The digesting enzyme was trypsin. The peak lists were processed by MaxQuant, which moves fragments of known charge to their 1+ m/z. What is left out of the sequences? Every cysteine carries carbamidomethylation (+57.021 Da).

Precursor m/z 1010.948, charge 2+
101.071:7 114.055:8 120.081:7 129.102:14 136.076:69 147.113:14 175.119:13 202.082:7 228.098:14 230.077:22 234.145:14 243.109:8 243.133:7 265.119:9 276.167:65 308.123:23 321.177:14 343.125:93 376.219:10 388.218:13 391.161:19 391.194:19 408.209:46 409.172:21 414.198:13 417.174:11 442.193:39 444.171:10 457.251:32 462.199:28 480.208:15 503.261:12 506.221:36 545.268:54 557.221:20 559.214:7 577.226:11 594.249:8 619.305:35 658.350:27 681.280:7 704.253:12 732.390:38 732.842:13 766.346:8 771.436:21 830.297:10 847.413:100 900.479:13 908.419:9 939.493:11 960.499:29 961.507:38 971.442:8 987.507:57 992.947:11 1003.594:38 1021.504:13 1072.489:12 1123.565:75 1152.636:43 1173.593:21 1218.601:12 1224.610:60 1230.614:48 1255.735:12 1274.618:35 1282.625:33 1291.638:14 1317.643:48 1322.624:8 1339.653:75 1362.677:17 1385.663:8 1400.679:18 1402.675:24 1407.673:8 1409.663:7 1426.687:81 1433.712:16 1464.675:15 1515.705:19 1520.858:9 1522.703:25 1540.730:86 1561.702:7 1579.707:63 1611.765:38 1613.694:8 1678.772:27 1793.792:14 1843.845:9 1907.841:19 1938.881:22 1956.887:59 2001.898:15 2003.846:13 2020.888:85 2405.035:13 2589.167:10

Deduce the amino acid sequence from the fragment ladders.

The precursor sits at m/z 1010.948 with charge 2+, so the neutral mass is 2019.881 Da.

Starting from water plus a proton (19.018), the y series reads from the C-terminus:
y1 147.113: +128.095 = K
y2 234.145: +87.032 = S
y3 321.177: +87.032 = S
y4 408.209: +87.032 = S
y5 545.268: +137.059 = H
y6 658.350: +113.082 = L/I
y7 771.436: +113.086 = L/I
y8 900.479: +129.043 = E
y9 987.507: +87.028 = S
y10 1173.593: +186.086 = W
y11 1230.614: +57.021 = G
y12 1317.643: +87.029 = S
y13 1464.675: +147.032 = M(+15.99)
y14 1579.707: +115.032 = D
y15 1678.772: +99.065 = V
y16 1793.792: +115.020 = D
y17 1907.841: +114.049 = N
End of the y ladder to MH+: 113.05 = A with the terminal +42.01

Series: b; read from: N-terminus; start: a proton (1.007):
b1 114.055: +113.048 = A with the terminal +42.01
b2 228.098: +114.043 = N
b3 343.125: +115.027 = D
b4 442.193: +99.068 = V
b5 557.221: +115.028 = D
b6 704.253: +147.032 = M(+15.99)
b 1613.694: +909.441 = a gap that this step does not resolve

The assignment is [+42.0106]-ANDVDM[+15.9949]SGWSELLHSSSK, and calculation gives its mass as 2019.884 Da. Note that the steps do not separate L from I.

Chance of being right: 99%
Peaks accounted for: b3 343.125, precursor 2020.888, y14 1579.707, y9 987.507, y5 545.268, y12 1317.643, y11 1230.614, y4 408.209, b4 442.193, y6 658.350, y15 1678.772, y10 1173.593, y7 771.436, b5 557.221, y17 1907.841, y14-64 1515.705, y13-64 1400.679, y13 1464.675, y16 1793.792, b2 228.098, y3 321.177, y1-18 129.102, y2 234.145, y1 147.113, a4 414.198, y8 900.479, y13^2 732.842, b6 704.253, b8-18 830.297, int(NDVD) 444.171, y17-64 1843.845, b14 1613.694, b1 114.055, y14-18 1561.702